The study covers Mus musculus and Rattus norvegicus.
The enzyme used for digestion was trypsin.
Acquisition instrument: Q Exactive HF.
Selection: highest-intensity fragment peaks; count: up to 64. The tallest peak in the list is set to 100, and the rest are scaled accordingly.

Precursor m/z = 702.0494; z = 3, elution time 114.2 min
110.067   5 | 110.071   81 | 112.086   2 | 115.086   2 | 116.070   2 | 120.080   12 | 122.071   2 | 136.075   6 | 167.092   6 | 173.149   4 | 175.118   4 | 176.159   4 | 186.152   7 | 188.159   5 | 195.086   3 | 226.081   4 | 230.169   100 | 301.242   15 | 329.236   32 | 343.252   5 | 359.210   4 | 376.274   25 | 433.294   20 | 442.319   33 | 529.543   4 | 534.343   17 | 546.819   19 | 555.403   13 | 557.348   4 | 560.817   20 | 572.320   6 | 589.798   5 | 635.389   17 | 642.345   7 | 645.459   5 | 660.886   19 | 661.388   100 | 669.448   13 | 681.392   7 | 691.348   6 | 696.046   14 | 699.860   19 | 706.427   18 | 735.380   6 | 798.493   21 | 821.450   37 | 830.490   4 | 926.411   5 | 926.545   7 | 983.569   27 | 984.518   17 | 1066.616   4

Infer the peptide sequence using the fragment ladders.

At charge 3+, a precursor m/z of 702.0494 gives a neutral mass of 2103.126 Da.

y ions read from the C-terminal end; the starting point is water plus a proton (19.018):
y1 376.274: +357.256 = K(+229.16)
y2 433.294: +57.020 = G
y3 534.343: +101.049 = T
y4 635.389: +101.046 = T
y5 706.427: +71.038 = A
y6 821.450: +115.023 = D
y7 984.518: +163.068 = Y
From: last y ion; to: whole peptide (MH+); difference: 1119.62 = a gap (residues unknown)

The b-ion series, read from the N-terminus, with a start of 1.007 (one proton):
b1 329.236: +328.229 = V with the terminal +229.16
b2 442.319: +113.083 = L/I
b3 555.403: +113.084 = L/I
b4 669.448: +114.045 = N
b5 798.493: +129.045 = E
b6 926.545: +128.052 = Q
b7 983.569: +57.024 = G

Across the two ladders, b 983.569 to the complement of y 984.518: 137.05 = H

The peptide matched here is [+229.1629]-VLLNEQGHYDATTGK[+229.1629]; its mass is calculated as 2103.137 Da. The mass differences alone cannot distinguish L from I.

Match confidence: almost certain
Peak identities:
| m/z | ion |
|---|---|
| 110.071 | imm H |
| 136.075 | imm Y |
| 167.092 | GH-CO internal |
| 195.086 | GH internal |
| 230.169 | whole tag |
| 301.242 | a(1) |
| 329.236 | b(1) |
| 376.274 | y(1) |
| 433.294 | y(2) |
| 442.319 | b(2) |
| 534.343 | y(3) |
| 555.403 | b(3) |
| 560.817 | b(8)++ |
| 589.798 | y(9)++ |
| 635.389 | y(4) |
| 642.345 | b(9)++ |
| 669.448 | b(4) |
| 691.348 | b(10)-NH3++ |
| 696.046 | precursor-H2O+++ |
| 699.860 | b(10)++ |
| 706.427 | y(5) |
| 735.380 | b(11)++ |
| 798.493 | b(5) |
| 821.450 | y(6) |
| 926.545 | b(6) |
| 983.569 | b(7) |
| 984.518 | y(7) |